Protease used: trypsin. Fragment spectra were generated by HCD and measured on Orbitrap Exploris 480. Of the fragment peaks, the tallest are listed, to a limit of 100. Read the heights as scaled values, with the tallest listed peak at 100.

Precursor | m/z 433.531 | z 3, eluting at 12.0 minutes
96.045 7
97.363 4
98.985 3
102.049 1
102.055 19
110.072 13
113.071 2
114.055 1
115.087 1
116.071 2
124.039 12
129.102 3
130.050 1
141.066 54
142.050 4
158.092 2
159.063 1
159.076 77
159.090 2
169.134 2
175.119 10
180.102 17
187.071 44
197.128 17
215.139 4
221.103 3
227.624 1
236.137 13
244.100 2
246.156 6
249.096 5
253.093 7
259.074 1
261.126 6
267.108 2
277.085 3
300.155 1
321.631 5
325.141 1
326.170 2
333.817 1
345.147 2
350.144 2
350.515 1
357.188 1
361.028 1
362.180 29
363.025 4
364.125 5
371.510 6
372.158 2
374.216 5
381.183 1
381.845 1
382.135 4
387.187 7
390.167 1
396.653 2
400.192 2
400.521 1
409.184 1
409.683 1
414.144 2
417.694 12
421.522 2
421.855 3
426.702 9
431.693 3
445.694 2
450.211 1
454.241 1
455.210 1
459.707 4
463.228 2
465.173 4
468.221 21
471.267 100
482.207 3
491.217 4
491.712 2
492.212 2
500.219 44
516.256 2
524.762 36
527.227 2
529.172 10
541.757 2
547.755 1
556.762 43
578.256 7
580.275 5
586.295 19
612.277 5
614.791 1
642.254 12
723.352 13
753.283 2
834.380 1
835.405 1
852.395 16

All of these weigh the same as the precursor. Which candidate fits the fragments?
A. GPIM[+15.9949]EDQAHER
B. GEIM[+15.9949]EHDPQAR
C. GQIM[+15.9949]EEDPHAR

GEIM[+15.9949]EHDPQAR, labeled B.

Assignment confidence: 99%
Annotated peaks:
m/z 471.27: y4
m/z 159.08: a2
m/z 500.22: y8 2+
m/z 187.07: b2
m/z 556.76: y9 2+
m/z 524.76: y9-CH4SO 2+
m/z 362.18: y6 2+
m/z 468.22: y8-CH4SO 2+
m/z 586.30: y5
m/z 102.06: Imm-E
m/z 852.40: y7
m/z 236.14: y4 2+
m/z 110.07: Imm-H
m/z 723.35: y6
m/z 417.69: y7-H2O 2+
m/z 529.17: M[+15.9949]EHD internal
m/z 175.12: y1
m/z 426.70: y7 2+
m/z 253.09: HD internal
m/z 371.51: y9 3+
m/z 246.16: y2
m/z 261.13: IM[+15.9949] internal
m/z 364.13: EHD-H2O internal
m/z 249.10: EH-H2O internal
m/z 374.22: y3
m/z 612.28: y10-H2O 2+
m/z 382.14: EHD internal
m/z 491.22: y8-H2O 2+
m/z 277.09: M[+15.9949]E internal
m/z 414.14: M[+15.9949]EH internal
m/z 350.14: HDP internal
m/z 158.09: y1-NH3
m/z 527.23: IM[+15.9949]EH internal
m/z 372.16: EIM[+15.9949]-H2O internal
m/z 267.11: EH internal
m/z 259.07: M[+15.9949]E-H2O internal
m/z 333.82: y8 3+
m/z 357.19: y3-NH3
m/z 454.24: y4-NH3
m/z 300.16: b3
m/z 834.38: y7-H2O
m/z 547.76: y9-H2O 2+
m/z 227.62: y4-NH3 2+
m/z 390.17: EIM[+15.9949] internal